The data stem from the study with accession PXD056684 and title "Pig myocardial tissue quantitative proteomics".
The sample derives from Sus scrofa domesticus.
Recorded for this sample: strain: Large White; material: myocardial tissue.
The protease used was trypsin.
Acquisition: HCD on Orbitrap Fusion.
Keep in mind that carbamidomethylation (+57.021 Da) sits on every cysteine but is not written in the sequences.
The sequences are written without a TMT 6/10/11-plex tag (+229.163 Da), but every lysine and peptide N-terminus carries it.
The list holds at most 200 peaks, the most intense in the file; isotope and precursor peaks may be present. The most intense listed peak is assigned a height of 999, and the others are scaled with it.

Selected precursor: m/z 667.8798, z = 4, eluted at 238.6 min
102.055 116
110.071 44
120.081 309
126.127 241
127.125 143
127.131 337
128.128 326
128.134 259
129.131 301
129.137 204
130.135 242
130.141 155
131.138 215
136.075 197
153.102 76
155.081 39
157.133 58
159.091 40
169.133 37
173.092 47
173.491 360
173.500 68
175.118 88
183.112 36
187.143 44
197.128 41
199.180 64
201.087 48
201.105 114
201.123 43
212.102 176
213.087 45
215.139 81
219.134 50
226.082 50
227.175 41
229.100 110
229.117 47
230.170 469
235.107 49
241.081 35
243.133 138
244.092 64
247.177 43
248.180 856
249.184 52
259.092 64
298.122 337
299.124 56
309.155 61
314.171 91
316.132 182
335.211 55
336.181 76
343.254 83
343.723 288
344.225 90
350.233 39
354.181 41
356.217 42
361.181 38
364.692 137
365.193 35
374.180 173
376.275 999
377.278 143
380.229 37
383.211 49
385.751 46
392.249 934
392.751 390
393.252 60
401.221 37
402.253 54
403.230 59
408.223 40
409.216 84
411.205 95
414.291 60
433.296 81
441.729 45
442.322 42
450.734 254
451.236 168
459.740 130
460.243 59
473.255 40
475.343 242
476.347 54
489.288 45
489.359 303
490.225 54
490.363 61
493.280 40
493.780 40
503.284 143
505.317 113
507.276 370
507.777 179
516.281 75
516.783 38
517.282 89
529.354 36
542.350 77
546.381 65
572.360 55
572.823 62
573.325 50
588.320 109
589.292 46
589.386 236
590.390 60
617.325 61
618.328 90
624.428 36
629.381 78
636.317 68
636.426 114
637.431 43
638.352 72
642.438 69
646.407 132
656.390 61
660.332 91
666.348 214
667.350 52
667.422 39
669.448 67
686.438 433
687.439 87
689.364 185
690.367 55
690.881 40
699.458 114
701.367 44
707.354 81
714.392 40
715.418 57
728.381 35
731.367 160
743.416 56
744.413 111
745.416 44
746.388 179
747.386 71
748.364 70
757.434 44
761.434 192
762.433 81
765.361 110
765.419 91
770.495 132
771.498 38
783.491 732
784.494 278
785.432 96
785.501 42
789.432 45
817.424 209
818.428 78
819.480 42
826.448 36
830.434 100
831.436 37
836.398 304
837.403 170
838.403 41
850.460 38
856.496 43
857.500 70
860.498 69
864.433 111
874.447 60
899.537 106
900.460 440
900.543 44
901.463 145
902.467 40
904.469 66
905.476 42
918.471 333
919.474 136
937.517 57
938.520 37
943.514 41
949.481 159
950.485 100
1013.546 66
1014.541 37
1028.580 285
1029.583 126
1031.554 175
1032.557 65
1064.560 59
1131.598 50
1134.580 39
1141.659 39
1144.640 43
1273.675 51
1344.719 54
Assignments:
m/z 102.055: E immonium
m/z 126.127: reporter
m/z 127.125: reporter
m/z 127.131: reporter
m/z 128.128: reporter
m/z 128.134: reporter
m/z 129.131: reporter
m/z 129.137: reporter
m/z 130.135: reporter
m/z 130.141: reporter
m/z 131.138: reporter
m/z 230.170: intact tag
m/z 298.122: int. PMS-H2O
m/z 299.124: int. PMS-H2O isotope
m/z 309.155: int. PPN
m/z 314.171: int. LEA
m/z 316.132: int. PMS
m/z 335.211: y4-NH3²⁺
m/z 343.723: y4²⁺
m/z 344.225: y4²⁺ isotope
m/z 356.217: int. ILE
m/z 376.275: y1
m/z 377.278: y1 isotope
m/z 392.249: y5²⁺
m/z 392.751: y5²⁺ isotope
m/z 393.252: y5²⁺ 2nd isotope
m/z 408.223: int. PPNV
m/z 475.343: y2
m/z 476.347: y2 isotope
m/z 489.288: a3
m/z 517.282: b3
m/z 572.360: y3-NH3
m/z 588.320: b4
m/z 589.386: y3
m/z 590.390: y3 isotope
m/z 686.438: y4
m/z 687.439: y4 isotope
m/z 689.364: b5
m/z 690.367: b5 isotope
m/z 728.381: b6-H2O
m/z 746.388: b6
m/z 747.386: b6 isotope
m/z 783.491: y5
m/z 784.494: y5 isotope
m/z 785.501: y5 2nd isotope
m/z 789.432: a7
m/z 817.424: b7
m/z 818.428: b7 isotope
m/z 819.480: y13²⁺
m/z 900.460: b8-H2O
m/z 901.463: b8-H2O isotope
m/z 902.467: b8-H2O 2nd isotope
m/z 918.471: b8
m/z 919.474: b8 isotope
m/z 1013.546: b9-H2O
m/z 1014.541: b9-H2O isotope
m/z 1031.554: b9
m/z 1032.557: b9 isotope
m/z 1144.640: b10
m/z 1273.675: b11
m/z 1344.719: b12
Leading candidate: GTEATGATILEAIPMSIPPNVK, almost certain, 99%
Chemical formula: C113[13C]8H204N26[15N]2O36S
Explained intensity: 48%
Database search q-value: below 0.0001
Protein: Alpha-1-antitrypsin (SERPINA1, P50447)
Taxon: Sus scrofa
Measured neutral mass: 2667.490 Da